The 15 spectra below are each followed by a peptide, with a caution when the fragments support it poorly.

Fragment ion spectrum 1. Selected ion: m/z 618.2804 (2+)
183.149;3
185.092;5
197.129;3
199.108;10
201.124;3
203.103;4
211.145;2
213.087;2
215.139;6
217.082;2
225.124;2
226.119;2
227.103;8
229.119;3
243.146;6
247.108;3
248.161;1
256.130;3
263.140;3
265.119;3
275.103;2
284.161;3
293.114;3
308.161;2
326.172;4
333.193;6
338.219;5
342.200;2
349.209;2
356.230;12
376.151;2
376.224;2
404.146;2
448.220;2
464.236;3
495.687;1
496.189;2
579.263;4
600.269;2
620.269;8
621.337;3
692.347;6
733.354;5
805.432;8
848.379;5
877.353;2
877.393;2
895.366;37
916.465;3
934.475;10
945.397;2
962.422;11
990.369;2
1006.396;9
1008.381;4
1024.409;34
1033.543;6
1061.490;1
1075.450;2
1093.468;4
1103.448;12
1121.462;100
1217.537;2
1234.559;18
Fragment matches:
333.193 → y2 +WK
448.220 → y3 +D
620.269 → y5 +GD
733.354 → y6 +I
848.379 → y7 +D
962.422 → y8 +N
1061.490 → y9 +V
945.397 → y8-NH3
256.130 → b3-H2O
Match: SSVNDIGDDWK [very likely, 90%]
Mods: none | Formula: C52H78N14O21 | Calculated monoisotopic mass: 1234.5466 Da | Error: -0.3 ppm | Source protein: Avidin (AVD, P02701) | Protein positions: 125-135

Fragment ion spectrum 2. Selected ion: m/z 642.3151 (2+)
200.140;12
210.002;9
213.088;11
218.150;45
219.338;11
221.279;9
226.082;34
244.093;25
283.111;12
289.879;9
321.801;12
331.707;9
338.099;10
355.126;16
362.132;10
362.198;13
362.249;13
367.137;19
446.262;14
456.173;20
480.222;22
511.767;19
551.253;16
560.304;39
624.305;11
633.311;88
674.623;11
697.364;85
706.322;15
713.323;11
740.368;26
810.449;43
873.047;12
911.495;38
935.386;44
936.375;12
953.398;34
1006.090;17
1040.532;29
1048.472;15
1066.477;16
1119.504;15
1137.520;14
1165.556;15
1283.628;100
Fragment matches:
218.150 → y2 +AK
446.262 → y4 +DI
560.304 → y5 +N
697.364 → y6 +H
810.449 → y7 +L
911.495 → y8 +T
1040.532 → y9 +E
244.093 → b2 +EN
953.398 → b8
1066.477 → b9 +I
1137.520 → b10 +A
200.140 → y2-H2O
511.767 → y9-H2O(2+)
226.082 → b2-H2O
355.126 → b3-H2O
456.173 → b4-H2O
706.322 → b6-H2O
935.386 → b8-H2O
936.375 → b8-NH3
1048.472 → b9-H2O
1119.504 → b10-H2O
633.311 → prec-H2O(2+)
1283.628 → prec
367.137 → HND internal
480.222 → LHND internal
Match: ENETLHNDIAK [near certain, 99%]
Mods: none | Formula: C53H86N16O21 | Calculated monoisotopic mass: 1282.6153 Da | Error: +0.2 ppm | Source protein: Golgin IMH1 (IMH1, Q06704) | Protein positions: 560-570

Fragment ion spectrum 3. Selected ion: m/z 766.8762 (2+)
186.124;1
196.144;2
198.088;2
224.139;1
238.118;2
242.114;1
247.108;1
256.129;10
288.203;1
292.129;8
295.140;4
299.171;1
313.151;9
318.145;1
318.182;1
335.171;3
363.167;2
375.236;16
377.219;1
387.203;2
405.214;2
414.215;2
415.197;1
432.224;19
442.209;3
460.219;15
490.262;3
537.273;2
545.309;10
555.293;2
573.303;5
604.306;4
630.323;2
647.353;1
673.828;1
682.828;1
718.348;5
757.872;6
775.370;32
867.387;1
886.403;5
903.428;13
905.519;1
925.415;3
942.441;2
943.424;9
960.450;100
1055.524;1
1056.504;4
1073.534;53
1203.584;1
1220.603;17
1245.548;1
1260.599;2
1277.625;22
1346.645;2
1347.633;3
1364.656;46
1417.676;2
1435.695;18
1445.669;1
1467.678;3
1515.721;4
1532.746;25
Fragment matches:
288.203 → y2 +IR
375.236 → y3 +S
490.262 → y4 +D
604.306 → y5 +N
718.348 → y6 +N
775.370 → y7 +G
903.428 → y8 +Q
960.450 → y9 +G
1073.534 → y10 +L
537.273 → y10(2+)
1220.603 → y11 +F
1277.625 → y12 +G
1364.656 → y13 +S
682.828 → y13(2+)
1435.695 → y14 +A
256.129 → b3 +PAS
313.151 → b4 +G
460.219 → b5 +F
573.303 → b6 +L
630.323 → b7 +G
1245.548 → b13
886.403 → y8-NH3
942.441 → y9-H2O
943.424 → y9-NH3
1055.524 → y10-H2O
1056.504 → y10-NH3
1203.584 → y11-NH3
1260.599 → y12-NH3
1346.645 → y13-H2O
1347.633 → y13-NH3
673.828 → y13-H2O(2+)
1417.676 → y14-H2O
238.118 → b3-H2O
295.140 → b4-H2O
442.209 → b5-H2O
555.293 → b6-H2O
432.224 → a5
545.309 → a6
757.872 → prec-H2O(2+)
1532.746 → prec
292.129 → SGF internal
299.171 → LGQ internal
318.182 → GFL internal
363.167 → ASGF internal
405.214 → SGFL internal
Match: PASGFLGQGNNDSIR [very likely, 90%]
Mods: none | Formula: C64H101N21O23 | Calculated monoisotopic mass: 1531.7379 Da | Error: -0.0 ppm

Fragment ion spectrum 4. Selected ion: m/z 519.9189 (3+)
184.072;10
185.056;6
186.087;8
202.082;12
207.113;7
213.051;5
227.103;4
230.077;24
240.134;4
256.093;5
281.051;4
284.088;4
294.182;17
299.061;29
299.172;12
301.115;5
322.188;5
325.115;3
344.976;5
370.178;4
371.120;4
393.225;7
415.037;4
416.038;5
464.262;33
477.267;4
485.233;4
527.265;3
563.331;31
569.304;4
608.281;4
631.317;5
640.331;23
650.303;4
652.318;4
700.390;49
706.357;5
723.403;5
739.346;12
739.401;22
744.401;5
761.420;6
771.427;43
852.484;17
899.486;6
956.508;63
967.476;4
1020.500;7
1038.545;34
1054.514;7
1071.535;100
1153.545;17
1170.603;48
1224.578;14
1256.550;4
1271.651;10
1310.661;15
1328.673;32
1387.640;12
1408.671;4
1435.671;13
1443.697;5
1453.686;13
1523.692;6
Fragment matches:
322.188 → y2 +FR
393.225 → y3 +A
464.262 → y4 +A
563.331 → y5 +V
700.390 → y6 +H
771.427 → y7 +A
899.486 → y8 +Q
956.508 → y9 +G
1071.535 → y10 +D
1170.603 → y11 +V
1271.651 → y12 +T
1328.673 → y13 +G
1443.697 → y14 +D
230.077 → b2 +ND
1054.514 → y10-NH3
527.265 → y10-H2O(2+)
1310.661 → y13-H2O
213.051 → b2-NH3
371.120 → b4-NH3
202.082 → a2
186.087 → GQ internal
301.115 → DGQ internal
Match: NDGTVDGQAHVAAFR [near certain, 99%]
Mods: none | Formula: C65H100N22O23 | Calculated monoisotopic mass: 1556.7332 Da | Error: +1.1 ppm | Source protein: Intermembrane lipid transfer protein VPS13 (VPS13, Q07878) | Protein positions: 1443-1457

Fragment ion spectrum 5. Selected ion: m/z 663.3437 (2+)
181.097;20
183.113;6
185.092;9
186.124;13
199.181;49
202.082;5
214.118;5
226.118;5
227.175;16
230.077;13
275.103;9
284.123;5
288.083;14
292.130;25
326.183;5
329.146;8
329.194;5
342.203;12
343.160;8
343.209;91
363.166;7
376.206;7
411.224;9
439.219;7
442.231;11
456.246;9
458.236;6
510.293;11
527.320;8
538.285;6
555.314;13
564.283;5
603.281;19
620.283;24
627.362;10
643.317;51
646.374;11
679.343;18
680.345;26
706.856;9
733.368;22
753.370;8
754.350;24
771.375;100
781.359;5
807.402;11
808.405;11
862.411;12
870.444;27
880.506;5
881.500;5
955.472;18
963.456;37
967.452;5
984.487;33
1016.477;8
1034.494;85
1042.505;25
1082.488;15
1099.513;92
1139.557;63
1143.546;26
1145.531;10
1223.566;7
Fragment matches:
343.209 → y3 +PAR
458.236 → y4 +D
643.317 → y6 +AN
771.375 → y7 +Q
870.444 → y8 +V
984.487 → y9 +N
1099.513 → y10 +D
227.175 → b2 +LL
342.203 → b3 +D
456.246 → b4 +N
555.314 → b5 +V
326.183 → y3-NH3
753.370 → y7-H2O
754.350 → y7-NH3
967.452 → y9-NH3
1082.488 → y10-NH3
439.219 → b4-NH3
538.285 → b5-NH3
199.181 → a2
527.320 → a5
186.124 → NV-CO internal
202.082 → DN-CO internal
214.118 → NV internal
230.077 → DN internal
284.123 → DPA internal
329.146 → DNV internal
343.160 → LDN internal
442.231 → LDNV internal
Match: LLDNVQANDPAR [near certain, 99%]
Mods: none | Formula: C55H92N18O20 | Calculated monoisotopic mass: 1324.6735 Da | Error: -0.5 ppm | Source protein: Transcription regulatory protein SNF12 (SNF12, P53628) | Protein positions: 164-175

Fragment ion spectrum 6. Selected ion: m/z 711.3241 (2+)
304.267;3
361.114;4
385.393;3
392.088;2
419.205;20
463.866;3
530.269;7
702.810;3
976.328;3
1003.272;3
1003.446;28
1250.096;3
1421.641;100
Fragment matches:
530.269 → y5
1003.446 → y10
419.205 → b3 +RFD
702.810 → prec-NH3(2+)
1421.641 → prec
Match: RFDPSSSDSNGPR [toss-up, 60%]

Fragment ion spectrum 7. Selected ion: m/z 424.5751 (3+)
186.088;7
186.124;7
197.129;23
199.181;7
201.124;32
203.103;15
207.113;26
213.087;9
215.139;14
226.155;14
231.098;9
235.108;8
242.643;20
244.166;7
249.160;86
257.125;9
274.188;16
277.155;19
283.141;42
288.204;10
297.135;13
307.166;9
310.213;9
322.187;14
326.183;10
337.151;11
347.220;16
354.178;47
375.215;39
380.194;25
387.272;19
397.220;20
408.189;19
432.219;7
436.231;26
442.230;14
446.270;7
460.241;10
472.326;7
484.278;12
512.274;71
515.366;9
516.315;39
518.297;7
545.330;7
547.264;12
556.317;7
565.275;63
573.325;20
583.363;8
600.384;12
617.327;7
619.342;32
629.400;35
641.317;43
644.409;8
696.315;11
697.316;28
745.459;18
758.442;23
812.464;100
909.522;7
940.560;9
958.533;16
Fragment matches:
288.204 → y2 +IR
472.326 → y4 +AL
600.384 → y5 +Q
812.464 → y7 +PD
940.560 → y8 +K
235.108 → b2 +FS
583.363 → y5-NH3
207.113 → a2
Match: FSPKPDQALIR [very likely, 90%]
Mods: none | Formula: C58H94N16O16 | Calculated monoisotopic mass: 1270.7034 Da | Error: +0.1 ppm | Source protein: Protein-lysine N-methyltransferase EFM1 (EFM1, P38732) | Protein positions: 43-53

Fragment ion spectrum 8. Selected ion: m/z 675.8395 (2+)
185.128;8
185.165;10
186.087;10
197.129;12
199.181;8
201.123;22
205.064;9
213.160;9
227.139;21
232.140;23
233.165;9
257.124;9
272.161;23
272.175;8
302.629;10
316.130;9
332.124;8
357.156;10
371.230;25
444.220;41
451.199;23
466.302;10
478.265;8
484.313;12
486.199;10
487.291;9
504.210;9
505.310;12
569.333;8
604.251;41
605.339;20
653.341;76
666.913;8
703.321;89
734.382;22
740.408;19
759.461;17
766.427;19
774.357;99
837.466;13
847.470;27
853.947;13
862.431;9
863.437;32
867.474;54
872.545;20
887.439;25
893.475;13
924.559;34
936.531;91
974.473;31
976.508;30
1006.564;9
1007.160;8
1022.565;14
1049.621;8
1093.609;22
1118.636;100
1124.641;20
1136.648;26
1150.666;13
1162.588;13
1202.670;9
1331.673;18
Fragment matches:
272.175 → y2 +PR
605.339 → y5 +FSV
734.382 → y6 +E
847.470 → y7 +L
976.508 → y8 +E
1162.588 → y9 +W
504.210 → b4
357.156 → b3-H2O
486.199 → b4-H2O
Match: STWELEFSVPR [very likely, 90%]
Mods: none | Formula: C62H91N15O19 | Calculated monoisotopic mass: 1349.6616 Da | Error: +2.1 ppm | Source protein: Transcription initiation factor TFIID subunit 2 (TAF2, P23255) | Protein positions: 233-243

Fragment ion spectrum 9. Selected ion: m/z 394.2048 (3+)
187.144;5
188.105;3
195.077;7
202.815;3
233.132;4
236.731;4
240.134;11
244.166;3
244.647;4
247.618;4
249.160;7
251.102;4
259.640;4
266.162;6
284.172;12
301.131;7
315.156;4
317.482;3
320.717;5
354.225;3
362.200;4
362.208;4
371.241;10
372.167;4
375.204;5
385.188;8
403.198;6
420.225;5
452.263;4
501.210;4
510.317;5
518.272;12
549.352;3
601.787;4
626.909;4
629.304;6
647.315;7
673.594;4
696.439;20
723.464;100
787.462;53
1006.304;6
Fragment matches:
284.172 → y2 +HK
518.272 → y4 +AY
259.640 → y4(2+)
647.315 → y5 +E
266.162 → y2-H2O
629.304 → y5-H2O
315.156 → y5-H2O(2+)
240.134 → b2-H2O
403.198 → b3-H2O
Match: EKYIEAYHK [very likely, 90%]
Mods: none | Formula: C55H81N13O16 | Calculated monoisotopic mass: 1179.5924 Da | Error: +0.1 ppm

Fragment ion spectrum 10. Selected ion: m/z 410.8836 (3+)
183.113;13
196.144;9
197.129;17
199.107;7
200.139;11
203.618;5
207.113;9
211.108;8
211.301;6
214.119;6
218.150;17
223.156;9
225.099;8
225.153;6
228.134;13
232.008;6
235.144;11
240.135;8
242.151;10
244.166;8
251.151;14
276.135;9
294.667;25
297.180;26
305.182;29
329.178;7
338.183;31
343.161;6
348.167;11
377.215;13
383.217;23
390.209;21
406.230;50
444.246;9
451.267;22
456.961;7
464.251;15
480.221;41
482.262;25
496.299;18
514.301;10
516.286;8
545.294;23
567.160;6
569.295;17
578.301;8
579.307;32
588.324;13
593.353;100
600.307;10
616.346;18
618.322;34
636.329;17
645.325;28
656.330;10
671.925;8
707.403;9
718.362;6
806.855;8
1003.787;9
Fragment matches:
218.150 → y2 +AK
305.182 → y3 +S
406.230 → y4 +T
203.618 → y4(2+)
569.295 → y5 +Y
242.151 → b2 +QL
200.139 → y2-H2O
482.262 → b4-NH3
645.325 → b5-NH3
Match: QLKEYYTSAK [near certain, 99%]
Mods: none | Formula: C56H87N13O18 | Calculated monoisotopic mass: 1229.6292 Da | Error: -0.2 ppm | Source protein: Nucleoporin NUP159 (NUP159, P40477) | Protein positions: 1189-1198

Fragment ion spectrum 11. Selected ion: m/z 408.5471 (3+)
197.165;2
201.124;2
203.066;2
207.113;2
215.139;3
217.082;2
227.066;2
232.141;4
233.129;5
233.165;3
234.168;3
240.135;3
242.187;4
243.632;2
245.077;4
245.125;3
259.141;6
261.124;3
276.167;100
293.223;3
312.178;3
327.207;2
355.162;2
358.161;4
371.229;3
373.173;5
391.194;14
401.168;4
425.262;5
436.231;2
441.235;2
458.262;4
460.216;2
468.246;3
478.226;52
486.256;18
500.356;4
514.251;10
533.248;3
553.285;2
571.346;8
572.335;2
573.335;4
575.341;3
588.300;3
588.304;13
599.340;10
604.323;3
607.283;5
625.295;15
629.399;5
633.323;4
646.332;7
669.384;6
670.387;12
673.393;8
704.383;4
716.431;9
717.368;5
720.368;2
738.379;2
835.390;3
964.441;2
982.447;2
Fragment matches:
276.167 → y2 +TR
391.194 → y3 +D
478.226 → y4 +S
625.295 → y5 +F
738.379 → y6 +L
982.447 → y8 +ED
242.187 → b2 +IK
371.229 → b3 +E
486.256 → b4 +D
243.632 → b4(2+)
599.340 → b5 +L
259.141 → y2-NH3
460.216 → y4-H2O
607.283 → y5-H2O
720.368 → y6-H2O
835.390 → y7-H2O
964.441 → y8-H2O
468.246 → b4-H2O
458.262 → a4
571.346 → a5
203.066 → SD internal
217.082 → DT internal
227.066 → ED-H2O internal
245.077 → ED internal
355.162 → KED-H2O internal
358.161 → EDL internal
373.173 → KED internal
Match: IKEDLFSDTR [near certain, 99%]
Mods: none | Formula: C53H86N14O19 | Calculated monoisotopic mass: 1222.6194 Da | Error: +0.1 ppm | Source protein: Ribosomal RNA-processing protein 1 (RRP1, P35178) | Protein positions: 238-247

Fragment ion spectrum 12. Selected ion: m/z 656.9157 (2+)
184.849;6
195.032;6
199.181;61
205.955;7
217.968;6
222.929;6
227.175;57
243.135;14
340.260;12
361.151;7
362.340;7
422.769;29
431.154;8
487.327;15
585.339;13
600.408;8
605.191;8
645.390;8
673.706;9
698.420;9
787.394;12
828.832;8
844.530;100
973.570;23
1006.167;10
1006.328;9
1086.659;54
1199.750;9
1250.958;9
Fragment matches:
487.327 → y4
600.408 → y5 +L
844.530 → y7 +PF
422.769 → y7(2+)
973.570 → y8 +E
1086.659 → y9 +L
1199.750 → y10 +L
227.175 → b2 +IL
340.260 → b3 +L
199.181 → a2
243.135 → LE internal
585.339 → PFLNL internal
698.420 → PFLNLL internal
Match: ILLEPFLNLLK [near certain, 99%]
Mods: none | Formula: C65H109N13O15 | Calculated monoisotopic mass: 1311.8166 Da | Error: +0.2 ppm | Source protein: Putative protease AXL1 (AXL1, P40851) | Protein positions: 973-983

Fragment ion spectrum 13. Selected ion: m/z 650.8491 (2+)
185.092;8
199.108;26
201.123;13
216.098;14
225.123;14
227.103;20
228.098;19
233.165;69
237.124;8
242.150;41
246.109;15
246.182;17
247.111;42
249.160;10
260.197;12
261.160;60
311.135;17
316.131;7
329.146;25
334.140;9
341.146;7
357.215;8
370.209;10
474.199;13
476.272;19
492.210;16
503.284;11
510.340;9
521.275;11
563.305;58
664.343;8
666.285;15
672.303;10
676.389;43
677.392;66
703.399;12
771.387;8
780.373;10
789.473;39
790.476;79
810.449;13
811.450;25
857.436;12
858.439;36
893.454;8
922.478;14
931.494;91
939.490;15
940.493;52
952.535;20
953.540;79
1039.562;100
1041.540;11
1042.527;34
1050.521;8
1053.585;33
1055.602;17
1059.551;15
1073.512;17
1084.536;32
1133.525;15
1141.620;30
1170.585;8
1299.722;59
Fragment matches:
260.197 → y2 +IK
503.284 → y4 +NE
703.399 → y6 +SI
931.494 → y8 +PM
1059.551 → y9 +Q
242.150 → b2 +IQ
370.209 → b3 +Q
1041.540 → y9-H2O
1042.527 → y9-NH3
521.275 → y9-H2O(2+)
1170.585 → y10-NH3
225.123 → b2-NH3
Match: IQQPMSINEIK [near certain, 99%]
Mods: none | Formula: C56H97N15O18S | Calculated monoisotopic mass: 1299.6857 Da | Error: -1.6 ppm | Source protein: Chromatin structure-remodeling complex subunit RSC4 (RSC4, Q02206) | Protein positions: 96-106

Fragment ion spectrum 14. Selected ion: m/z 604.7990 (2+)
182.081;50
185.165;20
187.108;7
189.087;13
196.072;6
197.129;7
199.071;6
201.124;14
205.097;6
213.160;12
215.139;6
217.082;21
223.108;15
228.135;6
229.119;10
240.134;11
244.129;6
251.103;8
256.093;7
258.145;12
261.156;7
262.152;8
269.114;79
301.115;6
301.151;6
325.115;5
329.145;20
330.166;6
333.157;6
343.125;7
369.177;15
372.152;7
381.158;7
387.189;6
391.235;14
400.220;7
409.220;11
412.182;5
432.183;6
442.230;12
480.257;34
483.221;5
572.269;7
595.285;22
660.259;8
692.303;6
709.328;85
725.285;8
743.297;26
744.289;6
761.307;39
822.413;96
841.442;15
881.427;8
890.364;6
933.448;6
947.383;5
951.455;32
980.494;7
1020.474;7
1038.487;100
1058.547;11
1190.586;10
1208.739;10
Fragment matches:
262.152 → y2 +SR
409.220 → y3 +F
480.257 → y4 +A
595.285 → y5 +D
709.328 → y6 +N
822.413 → y7 +L
951.455 → y8 +E
1038.487 → y9 +S
258.145 → b3 +GLS
387.189 → b4 +E
692.303 → y6-NH3
933.448 → y8-H2O
1020.474 → y9-H2O
240.134 → b3-H2O
369.177 → b4-H2O
189.087 → SE-CO internal
199.071 → SE-H2O internal
201.124 → LS internal
217.082 → SE internal
228.135 → LN internal
301.115 → NDA internal
330.166 → LSE internal
Match: GLSELNDAFSR [near certain, 99%]
Mods: none | Formula: C51H81N15O19 | Calculated monoisotopic mass: 1207.5833 Da | Error: +0.1 ppm | Source protein: Altered inheritance of mitochondria protein 18, mitochondrial (AIM18, P38884) | Protein positions: 237-247

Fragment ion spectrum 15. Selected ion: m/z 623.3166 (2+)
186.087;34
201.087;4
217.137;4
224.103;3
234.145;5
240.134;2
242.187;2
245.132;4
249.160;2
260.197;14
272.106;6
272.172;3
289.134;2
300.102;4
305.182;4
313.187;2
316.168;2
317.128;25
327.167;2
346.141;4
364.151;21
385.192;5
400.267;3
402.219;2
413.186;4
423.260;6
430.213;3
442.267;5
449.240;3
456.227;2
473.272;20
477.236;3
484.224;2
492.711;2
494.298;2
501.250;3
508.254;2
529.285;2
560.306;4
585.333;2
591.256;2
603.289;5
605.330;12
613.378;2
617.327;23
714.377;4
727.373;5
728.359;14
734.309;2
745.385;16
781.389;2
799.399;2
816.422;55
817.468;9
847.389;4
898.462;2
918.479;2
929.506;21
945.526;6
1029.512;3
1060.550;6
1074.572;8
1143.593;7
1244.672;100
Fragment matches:
234.145 → y2 +SK
305.182 → y3 +A
473.272 → y5 +PA
560.306 → y6 +S
617.327 → y7 +G
745.385 → y8 +Q
816.422 → y9 +A
929.506 → y10 +L
1060.550 → y11 +M
186.087 → b2 +AN
317.128 → b3 +M
430.213 → b4 +L
501.250 → b5 +A
727.373 → y8-H2O
728.359 → y8-NH3
799.399 → y9-NH3
300.102 → b3-NH3
413.186 → b4-NH3
484.224 → b5-NH3
289.134 → a3
402.219 → a4
217.137 → ML-CO internal
240.134 → PAA internal
245.132 → ML internal
313.187 → LAQ internal
316.168 → MLA internal
327.167 → SPAA internal
Match: ANMLAQGSPAASK [near certain, 99%]
Mods: none | Formula: C51H88N16O18S | Calculated monoisotopic mass: 1244.6183 Da | Error: +0.3 ppm | Source protein: Carbon catabolite-derepressing protein kinase (SNF1, P06782) | Protein positions: 480-492

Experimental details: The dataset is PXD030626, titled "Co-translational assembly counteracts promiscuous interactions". The sample was prepared from Saccharomyces cerevisiae. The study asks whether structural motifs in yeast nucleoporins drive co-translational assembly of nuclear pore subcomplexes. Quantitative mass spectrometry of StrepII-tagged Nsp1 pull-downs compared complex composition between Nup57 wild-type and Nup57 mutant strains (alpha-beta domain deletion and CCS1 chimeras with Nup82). enzyme=trypsin. Recorded on Orbitrap Fusion Lumos. Fragments with a clear isotope pattern were recalculated as singly charged ions.